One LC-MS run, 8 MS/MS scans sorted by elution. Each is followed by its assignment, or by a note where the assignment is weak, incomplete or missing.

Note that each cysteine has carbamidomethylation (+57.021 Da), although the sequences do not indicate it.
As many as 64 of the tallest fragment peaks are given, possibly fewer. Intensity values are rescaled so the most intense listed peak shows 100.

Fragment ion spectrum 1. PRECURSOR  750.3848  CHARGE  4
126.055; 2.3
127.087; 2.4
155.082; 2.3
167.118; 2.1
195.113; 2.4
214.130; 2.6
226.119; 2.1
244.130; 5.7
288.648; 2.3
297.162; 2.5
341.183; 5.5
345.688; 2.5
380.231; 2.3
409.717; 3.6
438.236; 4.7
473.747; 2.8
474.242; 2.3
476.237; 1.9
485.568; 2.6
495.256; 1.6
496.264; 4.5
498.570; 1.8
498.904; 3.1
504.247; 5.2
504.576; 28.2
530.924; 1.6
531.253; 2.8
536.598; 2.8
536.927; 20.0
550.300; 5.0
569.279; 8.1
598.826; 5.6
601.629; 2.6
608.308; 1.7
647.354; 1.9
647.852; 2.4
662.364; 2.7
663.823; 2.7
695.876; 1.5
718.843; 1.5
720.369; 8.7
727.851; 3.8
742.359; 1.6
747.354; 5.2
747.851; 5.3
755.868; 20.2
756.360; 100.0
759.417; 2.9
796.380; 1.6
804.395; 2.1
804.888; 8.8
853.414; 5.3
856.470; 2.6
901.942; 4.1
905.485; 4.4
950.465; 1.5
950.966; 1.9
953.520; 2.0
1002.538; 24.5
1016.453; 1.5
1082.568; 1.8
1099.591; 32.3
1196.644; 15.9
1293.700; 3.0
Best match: GRPQGPPQQGGHQ[Deamidated]QGPPPPPPGKPQGPPPQ
Est. probability: 45%
Could also be: GRPQGPPQQ[Deamidated]GGHQQGPPPPPPGKPQGPPPQ 40%; GRPQGPPQ[Deamidated]QGGHQQGPPPPPPGKPQGPPPQ 5%; GRPQGPPQQGGHQQ[Deamidated]GPPPPPPGKPQGPPPQ 5%
The site of the modification is ambiguous.
Protein: Salivary acidic proline-rich phosphoprotein 1/2 (PRH1, P02810)
Peak labels for the first candidate: 244.130 -> y2 | 341.183 -> y3 | 438.236 -> y4 | 495.256 -> y5 | 720.369 -> y7 | 905.485 -> y9 | 1002.538 -> y10 | 1099.591 -> y11 | 550.300 -> y11(2+) | 1196.644 -> y12 | 598.826 -> y12(2+) | 1293.700 -> y13 | 647.354 -> y13(2+) | 695.876 -> y14(2+) | 214.130 -> b2 | 496.264 -> b5 | 297.162 -> b6(2+) | 345.688 -> b7(2+) | 409.717 -> b8(2+) | 473.747 -> b9(2+) | 663.823 -> b13(2+) | 727.851 -> b14(2+) | 485.568 -> b14(3+) | 756.360 -> b15(2+) | 504.576 -> b15(3+) | 804.888 -> b16(2+) | 536.927 -> b16(3+) | 853.414 -> b17(2+) | 569.279 -> b17(3+) | 901.942 -> b18(2+) | 601.629 -> b18(3+) | 950.465 -> b19(2+) | 226.119 -> y2-H2O | 1082.568 -> y11-NH3 | 288.648 -> b6-NH3(2+) | 718.843 -> b14-H2O(2+) | 747.354 -> b15-H2O(2+) | 747.851 -> b15-NH3(2+) | 796.380 -> b16-NH3(2+) | 127.087 -> GP-CO internal | 155.082 -> GP internal | 167.118 -> PP-CO internal | 195.113 -> PP internal | 380.231 -> PPGK internal | 647.852 -> y13(2+)+i | 950.966 -> b19(2+)+i

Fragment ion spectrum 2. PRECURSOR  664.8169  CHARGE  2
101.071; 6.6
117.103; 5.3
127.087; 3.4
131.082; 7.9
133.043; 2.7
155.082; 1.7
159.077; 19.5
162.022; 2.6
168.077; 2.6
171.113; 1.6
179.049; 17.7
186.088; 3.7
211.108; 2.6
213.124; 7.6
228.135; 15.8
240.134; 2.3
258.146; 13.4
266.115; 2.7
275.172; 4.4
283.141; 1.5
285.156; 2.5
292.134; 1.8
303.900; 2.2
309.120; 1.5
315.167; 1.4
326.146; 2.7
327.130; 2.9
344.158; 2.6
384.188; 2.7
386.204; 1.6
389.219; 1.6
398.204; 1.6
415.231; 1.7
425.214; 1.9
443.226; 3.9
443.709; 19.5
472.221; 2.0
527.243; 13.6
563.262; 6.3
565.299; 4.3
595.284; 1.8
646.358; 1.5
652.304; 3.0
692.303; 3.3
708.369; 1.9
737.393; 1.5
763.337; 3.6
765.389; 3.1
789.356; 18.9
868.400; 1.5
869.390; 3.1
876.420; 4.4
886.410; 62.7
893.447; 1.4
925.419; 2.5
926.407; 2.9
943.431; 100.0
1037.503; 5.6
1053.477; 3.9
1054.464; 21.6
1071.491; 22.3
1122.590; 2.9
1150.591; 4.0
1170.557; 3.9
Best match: SAVQGPPERDLC
Est. probability: 99%
Could also be: n/a
PTMs: only the fixed ones
Stretches of unproven order: S1-A2, R9-D10
Peak labels: 179.049 -> y1 | 292.134 -> y2 | 563.262 -> y4 | 692.303 -> y5 | 789.356 -> y6 | 886.410 -> y7 | 443.709 -> y7(2+) | 943.431 -> y8 | 472.221 -> y8(2+) | 1071.491 -> y9 | 1170.557 -> y10 | 159.077 -> b2 | 258.146 -> b3 | 386.204 -> b4 | 443.226 -> b5 | 1037.503 -> b10 | 1150.591 -> b11 | 868.400 -> y7-H2O | 869.390 -> y7-NH3 | 925.419 -> y8-H2O | 926.407 -> y8-NH3 | 1053.477 -> y9-H2O | 1054.464 -> y9-NH3 | 527.243 -> y9-H2O(2+) | 240.134 -> b3-H2O | 425.214 -> b5-H2O | 131.082 -> a2 | 415.231 -> a5 | 1122.590 -> a11 | 127.087 -> GP-CO internal | 155.082 -> GP internal | 171.113 -> AV internal | 186.088 -> QG internal | 228.135 -> VQ internal | 283.141 -> QGP internal | 285.156 -> VQG internal | 595.284 -> PPERD internal | 708.369 -> PPERDL internal | 101.071 -> immonium Q | 133.043 -> immonium C(cam)

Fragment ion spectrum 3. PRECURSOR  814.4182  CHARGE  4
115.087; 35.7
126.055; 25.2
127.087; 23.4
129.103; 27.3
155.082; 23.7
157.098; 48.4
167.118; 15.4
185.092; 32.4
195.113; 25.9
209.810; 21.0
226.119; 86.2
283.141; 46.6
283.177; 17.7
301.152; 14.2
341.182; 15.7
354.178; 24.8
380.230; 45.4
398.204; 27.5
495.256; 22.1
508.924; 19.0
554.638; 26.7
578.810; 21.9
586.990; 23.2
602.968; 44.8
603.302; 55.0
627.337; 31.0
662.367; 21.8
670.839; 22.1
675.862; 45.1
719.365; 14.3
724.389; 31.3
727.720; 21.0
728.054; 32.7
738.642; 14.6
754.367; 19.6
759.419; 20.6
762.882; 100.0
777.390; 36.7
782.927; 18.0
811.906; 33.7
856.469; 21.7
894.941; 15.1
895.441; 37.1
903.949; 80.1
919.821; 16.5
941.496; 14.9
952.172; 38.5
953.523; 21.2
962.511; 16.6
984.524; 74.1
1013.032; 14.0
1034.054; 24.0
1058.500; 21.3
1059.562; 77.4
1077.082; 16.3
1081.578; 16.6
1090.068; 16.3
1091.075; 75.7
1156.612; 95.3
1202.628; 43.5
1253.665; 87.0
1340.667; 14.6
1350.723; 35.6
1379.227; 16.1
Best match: SPPGKPQGPPPQGGNQPQGPPPPPGKPQGPPPQG isolated at M+1
Est. probability: 80%
Could also be: n/a
Peak labels: 301.152 -> y3 | 398.204 -> y4 | 495.256 -> y5 | 777.390 -> y8 | 962.511 -> y10 | 1059.562 -> y11 | 1156.612 -> y12 | 578.810 -> y12(2+) | 1253.665 -> y13 | 627.337 -> y13(2+) | 1350.723 -> y14 | 675.862 -> y14(2+) | 724.389 -> y15(2+) | 185.092 -> b2 | 762.882 -> b16(2+) | 903.949 -> b19(2+) | 283.141 -> y3-H2O | 754.367 -> b16-NH3(2+) | 894.941 -> b19-H2O(2+) | 895.441 -> b19-NH3(2+) | 157.098 -> a2 | 127.087 -> PG-CO internal | 155.082 -> PG internal | 167.118 -> PP-CO internal | 195.113 -> PP internal | 226.119 -> PQ internal | 283.177 -> PGK internal | 354.178 -> QPQ internal | 380.230 -> PPGK internal

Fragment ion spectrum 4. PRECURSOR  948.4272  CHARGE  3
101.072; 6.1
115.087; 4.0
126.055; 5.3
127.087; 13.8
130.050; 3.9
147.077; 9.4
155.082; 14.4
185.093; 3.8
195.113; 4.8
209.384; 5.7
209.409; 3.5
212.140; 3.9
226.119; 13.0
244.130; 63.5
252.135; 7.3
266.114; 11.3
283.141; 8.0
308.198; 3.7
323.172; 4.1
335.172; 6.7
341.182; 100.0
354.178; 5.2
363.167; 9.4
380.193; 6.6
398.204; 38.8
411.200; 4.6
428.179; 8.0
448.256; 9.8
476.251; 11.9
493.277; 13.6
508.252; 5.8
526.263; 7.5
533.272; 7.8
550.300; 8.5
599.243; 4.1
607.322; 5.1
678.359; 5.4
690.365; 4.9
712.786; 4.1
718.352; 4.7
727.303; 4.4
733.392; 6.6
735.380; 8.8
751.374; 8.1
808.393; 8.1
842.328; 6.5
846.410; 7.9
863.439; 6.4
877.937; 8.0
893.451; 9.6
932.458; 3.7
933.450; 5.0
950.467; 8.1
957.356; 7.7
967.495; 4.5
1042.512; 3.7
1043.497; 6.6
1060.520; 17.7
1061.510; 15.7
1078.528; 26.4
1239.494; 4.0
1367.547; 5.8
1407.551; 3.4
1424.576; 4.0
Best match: QGPPLGGQQSQPSAGDGNQDDGPQQGPPQ isolated at M+1
Est. probability: 80%
Could also be: n/a
Peak labels: 147.077 -> y1 | 244.130 -> y2 | 341.182 -> y3 | 398.204 -> y4 | 526.263 -> y5 | 751.374 -> y7 | 808.393 -> y8 | 283.141 -> b3 | 380.193 -> b4 | 493.277 -> b5 | 550.300 -> b6 | 607.322 -> b7 | 735.380 -> b8 | 863.439 -> b9 | 950.467 -> b10 | 1078.528 -> b11 | 130.050 -> y1-NH3 | 226.119 -> y2-H2O | 323.172 -> y3-H2O | 266.114 -> b3-NH3 | 363.167 -> b4-NH3 | 476.251 -> b5-NH3 | 533.272 -> b6-NH3 | 718.352 -> b8-NH3 | 846.410 -> b9-NH3 | 932.458 -> b10-H2O | 933.450 -> b10-NH3 | 1060.520 -> b11-H2O | 1061.510 -> b11-NH3 | 101.072 -> a1 | 127.087 -> GP-CO internal | 155.082 -> GP internal | 185.093 -> PS internal | 195.113 -> PP internal | 252.135 -> GPP internal | 308.198 -> PPL internal | 354.178 -> PQQ internal | 411.200 -> GPQQ internal | 428.179 -> PSAGD internal | 508.252 -> PQQGP internal

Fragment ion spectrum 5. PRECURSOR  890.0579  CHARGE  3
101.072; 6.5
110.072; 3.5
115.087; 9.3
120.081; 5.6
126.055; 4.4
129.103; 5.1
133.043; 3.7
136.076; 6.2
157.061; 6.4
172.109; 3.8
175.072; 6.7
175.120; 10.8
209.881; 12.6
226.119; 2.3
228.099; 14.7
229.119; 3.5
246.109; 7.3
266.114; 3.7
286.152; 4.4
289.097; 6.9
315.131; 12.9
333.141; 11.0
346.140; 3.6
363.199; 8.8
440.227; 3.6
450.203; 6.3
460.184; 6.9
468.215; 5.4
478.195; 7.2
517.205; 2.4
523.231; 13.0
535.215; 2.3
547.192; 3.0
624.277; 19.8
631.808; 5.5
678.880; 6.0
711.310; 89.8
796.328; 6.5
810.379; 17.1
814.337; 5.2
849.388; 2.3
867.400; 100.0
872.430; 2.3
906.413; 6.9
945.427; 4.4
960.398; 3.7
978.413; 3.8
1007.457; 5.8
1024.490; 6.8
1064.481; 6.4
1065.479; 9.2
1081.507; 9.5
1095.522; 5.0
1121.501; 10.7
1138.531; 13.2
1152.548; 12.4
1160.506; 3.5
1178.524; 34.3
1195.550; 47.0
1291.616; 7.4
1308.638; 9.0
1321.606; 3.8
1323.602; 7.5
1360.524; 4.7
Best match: SSASYGGGFGGGSCQLGGGR[Deamidated]GVSTCSTR
Est. probability: 99%
Could also be: n/a
PTMs: citrullination on R20
Protein: Keratin, type I cytoskeletal 13 (KRT13, P13646)
Stretches of unproven order: Y5-F9, G10-Q15, S26-T27
Peak labels: 175.120 -> y1 | 363.199 -> y3 | 523.231 -> y4 | 624.277 -> y5 | 711.310 -> y6 | 810.379 -> y7 | 867.400 -> y8 | 1024.490 -> y9 | 1081.507 -> y10 | 1138.531 -> y11 | 1195.550 -> y12 | 1308.638 -> y13 | 175.072 -> b2 | 246.109 -> b3 | 333.141 -> b4 | 814.337 -> b9 | 1360.524 -> b15 | 849.388 -> y8-H2O | 1007.457 -> y9-NH3 | 1064.481 -> y10-NH3 | 1121.501 -> y11-NH3 | 1178.524 -> y12-NH3 | 1291.616 -> y13-NH3 | 157.061 -> b2-H2O | 228.099 -> b3-H2O | 315.131 -> b4-H2O | 478.195 -> b5-H2O | 535.215 -> b6-H2O | 796.328 -> b9-H2O | 289.097 -> CQ internal | 101.072 -> immonium Q | 120.081 -> immonium F | 133.043 -> immonium C(cam) | 136.076 -> immonium Y

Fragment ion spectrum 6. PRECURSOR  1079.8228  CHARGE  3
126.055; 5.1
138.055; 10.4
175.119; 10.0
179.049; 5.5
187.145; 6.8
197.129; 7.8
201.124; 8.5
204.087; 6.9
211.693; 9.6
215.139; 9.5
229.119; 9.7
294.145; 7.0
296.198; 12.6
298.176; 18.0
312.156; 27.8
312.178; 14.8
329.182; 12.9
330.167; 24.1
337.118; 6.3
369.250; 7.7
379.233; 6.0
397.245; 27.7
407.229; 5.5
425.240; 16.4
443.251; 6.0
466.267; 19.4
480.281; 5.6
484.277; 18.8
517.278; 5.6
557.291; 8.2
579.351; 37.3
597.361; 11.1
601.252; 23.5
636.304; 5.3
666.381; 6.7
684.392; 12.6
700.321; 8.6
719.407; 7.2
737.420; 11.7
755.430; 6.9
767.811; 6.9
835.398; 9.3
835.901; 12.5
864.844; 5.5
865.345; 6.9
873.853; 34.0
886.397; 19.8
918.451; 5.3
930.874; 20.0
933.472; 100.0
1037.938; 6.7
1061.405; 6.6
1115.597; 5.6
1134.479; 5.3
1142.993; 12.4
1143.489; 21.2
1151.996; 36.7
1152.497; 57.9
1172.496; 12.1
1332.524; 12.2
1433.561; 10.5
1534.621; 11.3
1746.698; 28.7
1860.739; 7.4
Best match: PPNNN[Deamidated]GVIKEVTINPDTTCGNDWVCEHR
Est. probability: 60%
Could also be: PPNN[Deamidated]NGVIKEVTINPDTTCGNDWVCEHR 10%; PPN[Deamidated]NNGVIKEVTINPDTTCGNDWVCEHR 10%
The site of the modification is ambiguous.
Peak labels for the first candidate: 175.119 -> y1 | 312.178 -> y2 | 601.252 -> y4 | 700.321 -> y5 | 886.397 -> y6 | 1172.496 -> y9 | 1332.524 -> y10 | 1433.561 -> y11 | 1534.621 -> y12 | 767.811 -> y12(2+) | 1746.698 -> y14 | 873.853 -> y14(2+) | 1860.739 -> y15 | 930.874 -> y15(2+) | 1037.938 -> y17(2+) | 1151.996 -> y19(2+) | 864.844 -> y14-H2O(2+) | 865.345 -> y14-NH3(2+) | 1142.993 -> y19-H2O(2+) | 1143.489 -> y19-NH3(2+) | 312.156 -> EVT-H2O internal | 329.182 -> TIN internal | 330.167 -> EVT internal | 443.251 -> EVTI internal | 1152.497 -> y19(2+)+i

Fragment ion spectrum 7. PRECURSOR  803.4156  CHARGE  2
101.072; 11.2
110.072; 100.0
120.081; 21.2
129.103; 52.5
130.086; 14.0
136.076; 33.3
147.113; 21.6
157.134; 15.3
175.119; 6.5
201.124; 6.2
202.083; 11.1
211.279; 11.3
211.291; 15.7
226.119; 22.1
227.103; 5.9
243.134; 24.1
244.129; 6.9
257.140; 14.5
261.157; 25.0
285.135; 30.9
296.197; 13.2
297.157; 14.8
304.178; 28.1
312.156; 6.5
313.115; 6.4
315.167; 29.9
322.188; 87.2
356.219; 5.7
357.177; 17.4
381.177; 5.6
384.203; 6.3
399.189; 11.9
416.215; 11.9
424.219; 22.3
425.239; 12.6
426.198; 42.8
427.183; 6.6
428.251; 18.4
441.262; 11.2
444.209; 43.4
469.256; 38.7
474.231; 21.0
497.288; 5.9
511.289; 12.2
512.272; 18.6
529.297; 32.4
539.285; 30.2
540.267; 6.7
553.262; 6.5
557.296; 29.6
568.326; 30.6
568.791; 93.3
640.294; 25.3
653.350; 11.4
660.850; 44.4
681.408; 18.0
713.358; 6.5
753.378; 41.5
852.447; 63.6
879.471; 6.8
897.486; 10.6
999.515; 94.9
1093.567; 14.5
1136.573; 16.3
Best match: QRALHFVISEYNK isolated at M+1
Est. probability: 75%
Could also be: Q[Deamidated]RALHFVISEYNK 15%
Deamidation and a 13C precursor both add about 1 Da.
Protein: Cystatin-SA (CST2, P09228)
Peak labels for the first candidate: 147.113 -> y1 | 261.157 -> y2 | 424.219 -> y3 | 553.262 -> y4 | 640.294 -> y5 | 753.378 -> y6 | 852.447 -> y7 | 999.515 -> y8 | 1136.573 -> y9 | 568.791 -> y9(2+) | 660.850 -> y11(2+) | 129.103 -> y1-H2O | 130.086 -> y1-NH3 | 244.129 -> y2-NH3 | 101.072 -> a1 | 201.124 -> IS internal | 257.140 -> HF-CO internal | 285.135 -> HF internal | 322.188 -> ALH internal | 384.203 -> HFV internal | 469.256 -> ALHF internal | 497.288 -> LHFV internal | 110.072 -> immonium H | 120.081 -> immonium F | 136.076 -> immonium Y

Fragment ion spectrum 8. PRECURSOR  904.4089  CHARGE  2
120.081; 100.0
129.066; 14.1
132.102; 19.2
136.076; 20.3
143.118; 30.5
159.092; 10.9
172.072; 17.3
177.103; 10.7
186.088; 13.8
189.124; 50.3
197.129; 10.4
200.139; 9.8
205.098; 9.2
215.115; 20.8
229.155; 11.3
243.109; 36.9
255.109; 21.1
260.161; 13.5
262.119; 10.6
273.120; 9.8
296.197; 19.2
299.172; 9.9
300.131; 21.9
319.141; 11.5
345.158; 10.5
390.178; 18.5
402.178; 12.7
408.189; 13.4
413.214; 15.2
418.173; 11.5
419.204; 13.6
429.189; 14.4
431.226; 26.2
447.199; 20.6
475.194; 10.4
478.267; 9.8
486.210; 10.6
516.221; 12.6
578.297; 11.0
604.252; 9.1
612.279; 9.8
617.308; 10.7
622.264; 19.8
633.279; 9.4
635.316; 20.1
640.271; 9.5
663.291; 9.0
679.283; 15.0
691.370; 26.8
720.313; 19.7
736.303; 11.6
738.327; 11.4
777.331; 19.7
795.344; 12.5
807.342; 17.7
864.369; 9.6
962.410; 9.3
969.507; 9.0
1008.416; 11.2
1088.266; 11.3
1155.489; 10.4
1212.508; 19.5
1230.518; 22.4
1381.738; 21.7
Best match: AGGSYGFGGAGSGFGFGGGAGI
Est. probability: 90%
Could also be: n/a
PTMs: none
Stretches of unproven order: A1-G2, Y5-F7, G8-F14
Peak labels: 132.102 -> y1 | 189.124 -> y2 | 260.161 -> y3 | 431.226 -> y6 | 578.297 -> y7 | 635.316 -> y8 | 129.066 -> b2 | 186.088 -> b3 | 273.120 -> b4 | 640.271 -> b7 | 1230.518 -> b15 | 299.172 -> y4-H2O | 255.109 -> b4-H2O | 418.173 -> b5-H2O | 475.194 -> b6-H2O | 622.264 -> b7-H2O | 679.283 -> b8-H2O | 736.303 -> b9-H2O | 807.342 -> b10-H2O | 864.369 -> b11-H2O | 1008.416 -> b13-H2O | 1155.489 -> b14-H2O | 1212.508 -> b15-H2O | 612.279 -> a7 | 172.072 -> GGG internal | 177.103 -> GF-CO internal | 205.098 -> GF internal | 243.109 -> GGAG internal | 262.119 -> GFG internal | 319.141 -> GFGG internal | 120.081 -> immonium F | 136.076 -> immonium Y

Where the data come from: The analysed material came from Homo sapiens. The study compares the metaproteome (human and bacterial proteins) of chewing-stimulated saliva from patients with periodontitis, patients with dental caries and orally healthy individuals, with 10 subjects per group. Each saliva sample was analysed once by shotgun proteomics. The sample: material: stimulated saliva; extract: LysC and trypsin digest; method: nano-LC C18 reversed phase, Q Exactive HF, top12 DDA HCD. Fragmentation used: HCD.